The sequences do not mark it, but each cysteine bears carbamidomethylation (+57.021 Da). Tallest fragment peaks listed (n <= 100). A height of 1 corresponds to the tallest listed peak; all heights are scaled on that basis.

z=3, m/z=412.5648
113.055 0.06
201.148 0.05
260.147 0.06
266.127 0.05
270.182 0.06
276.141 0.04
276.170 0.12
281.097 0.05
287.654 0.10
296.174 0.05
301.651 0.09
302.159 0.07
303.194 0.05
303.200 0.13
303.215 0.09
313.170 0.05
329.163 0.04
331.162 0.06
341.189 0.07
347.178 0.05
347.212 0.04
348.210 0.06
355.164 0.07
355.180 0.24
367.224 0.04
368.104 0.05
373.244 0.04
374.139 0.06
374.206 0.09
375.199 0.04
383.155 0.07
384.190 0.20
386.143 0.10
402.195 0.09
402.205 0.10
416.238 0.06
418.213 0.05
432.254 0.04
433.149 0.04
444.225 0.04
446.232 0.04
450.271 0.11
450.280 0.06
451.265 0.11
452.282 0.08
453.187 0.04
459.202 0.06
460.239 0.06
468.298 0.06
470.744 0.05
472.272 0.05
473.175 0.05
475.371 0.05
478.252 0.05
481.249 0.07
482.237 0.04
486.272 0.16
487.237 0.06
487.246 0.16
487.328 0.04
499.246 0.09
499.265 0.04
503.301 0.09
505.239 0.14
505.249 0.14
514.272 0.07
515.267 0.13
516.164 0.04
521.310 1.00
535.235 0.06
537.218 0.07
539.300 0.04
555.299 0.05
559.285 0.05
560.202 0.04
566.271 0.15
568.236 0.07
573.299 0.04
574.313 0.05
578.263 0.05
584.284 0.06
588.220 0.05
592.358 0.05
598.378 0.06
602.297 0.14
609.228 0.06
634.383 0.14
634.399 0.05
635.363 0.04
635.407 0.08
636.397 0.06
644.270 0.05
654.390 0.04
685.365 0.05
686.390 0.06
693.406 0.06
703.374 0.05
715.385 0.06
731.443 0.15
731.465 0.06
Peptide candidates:
#1 MKSASPIAFGVK (confidence 0.99)
Modifications: none
Theoretical neutral mass: 1234.6744 Da
Mass error: -1.5 ppm
Explained intensity: 33%
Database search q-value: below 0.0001
Observed mass: 1234.673 Da
Stretches of unproven order: M1-K2, G10-K12
Fragment assignments: {"303.200": "y3", "450.271": "y4", "521.310": "y5", "634.399": "y6", "731.443": "y7", "260.147": "b2", "347.178": "b3", "418.213": "b4", "505.239": "b5", "602.297": "b6", "301.651": "b6^2", "715.385": "b7", "329.163": "b3-H2O", "487.237": "b5-H2O", "584.284": "b6-H2O", "487.246": "b10-NH3^2", "374.206": "int KSAS", "486.272": "int PIAFG"}

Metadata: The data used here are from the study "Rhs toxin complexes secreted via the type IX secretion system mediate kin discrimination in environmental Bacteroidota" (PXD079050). Taxon: Chryseobacterium nematophagum. Conditions of this sample: material: culture supernatant (secreted proteins); genotype: wild type; time: overnight culture; extract: TCA precipitation. Proteins were digested with trypsin. Measurements were performed with timsTOF HT as the instrument.